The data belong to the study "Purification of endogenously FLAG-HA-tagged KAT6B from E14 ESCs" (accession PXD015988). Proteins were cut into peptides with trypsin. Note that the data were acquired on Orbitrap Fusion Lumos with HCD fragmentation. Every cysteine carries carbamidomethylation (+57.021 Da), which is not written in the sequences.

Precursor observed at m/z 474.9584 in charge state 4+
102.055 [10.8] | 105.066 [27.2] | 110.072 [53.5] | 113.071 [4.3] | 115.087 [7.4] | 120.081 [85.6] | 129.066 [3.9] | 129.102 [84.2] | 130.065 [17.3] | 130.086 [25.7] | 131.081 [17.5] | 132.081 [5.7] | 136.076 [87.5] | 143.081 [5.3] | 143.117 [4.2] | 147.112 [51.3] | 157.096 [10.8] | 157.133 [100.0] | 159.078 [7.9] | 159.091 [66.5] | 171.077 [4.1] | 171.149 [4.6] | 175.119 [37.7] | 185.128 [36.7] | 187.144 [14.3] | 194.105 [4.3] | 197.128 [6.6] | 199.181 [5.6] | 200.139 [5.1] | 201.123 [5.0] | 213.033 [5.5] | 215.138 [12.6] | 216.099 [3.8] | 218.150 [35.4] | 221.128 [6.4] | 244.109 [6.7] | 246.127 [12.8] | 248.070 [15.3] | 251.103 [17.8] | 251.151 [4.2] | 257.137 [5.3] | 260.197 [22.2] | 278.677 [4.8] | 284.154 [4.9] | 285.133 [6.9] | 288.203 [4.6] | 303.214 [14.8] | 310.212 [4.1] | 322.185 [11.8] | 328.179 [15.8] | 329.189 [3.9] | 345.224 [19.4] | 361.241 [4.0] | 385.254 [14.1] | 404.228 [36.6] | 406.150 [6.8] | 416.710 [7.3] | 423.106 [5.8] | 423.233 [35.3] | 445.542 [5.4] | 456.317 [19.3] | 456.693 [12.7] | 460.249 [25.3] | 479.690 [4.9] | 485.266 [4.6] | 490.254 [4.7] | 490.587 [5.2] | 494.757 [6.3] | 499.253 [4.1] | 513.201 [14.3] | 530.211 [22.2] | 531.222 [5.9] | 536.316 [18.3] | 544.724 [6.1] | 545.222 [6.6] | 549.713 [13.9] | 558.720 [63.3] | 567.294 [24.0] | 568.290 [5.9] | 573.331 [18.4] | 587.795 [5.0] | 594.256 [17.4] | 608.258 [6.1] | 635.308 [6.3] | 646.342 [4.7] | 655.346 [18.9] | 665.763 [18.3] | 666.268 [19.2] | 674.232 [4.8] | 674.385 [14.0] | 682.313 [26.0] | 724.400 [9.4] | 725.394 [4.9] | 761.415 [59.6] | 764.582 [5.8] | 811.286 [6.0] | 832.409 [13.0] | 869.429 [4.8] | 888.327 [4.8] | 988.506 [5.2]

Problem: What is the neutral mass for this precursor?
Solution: 1895.804 Da, where the mass equals 4 times (m/z − 1.00728).

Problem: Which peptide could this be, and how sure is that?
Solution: GTFHDDRDDGVDYWAK (confidence 99%)

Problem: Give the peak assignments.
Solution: 136.076 (immonium Y), 120.081 (immonium F), 129.102 (y1-H2O), 159.091 (immonium W), 558.720 (b10++), 110.072 (immonium H), 147.112 (y1), 404.228 (y3), 218.150 (y2), 682.313 (y5), 130.086 (y1-NH3), 567.294 (y4), 530.211 (b9++), 666.268 (b12++ 13C), 665.763 (b12++), 131.081 (a2), 549.713 (b10-H2O++), 159.078 (b2), 608.258 (b11++), 531.222 (y13+++), 200.139 (y2-H2O), 201.123 (y2-NH3), 284.154 (y4++), 194.105 (y3-NH3++)

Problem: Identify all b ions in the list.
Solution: b2, b9, b10, b11 and b12.

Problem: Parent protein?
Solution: BCL2-associated transcription factor 1 (Bclaf1, F8WI22), residues 796 to 811.

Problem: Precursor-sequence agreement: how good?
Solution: Error in ppm: -1.6 (calculated m/z 474.9591).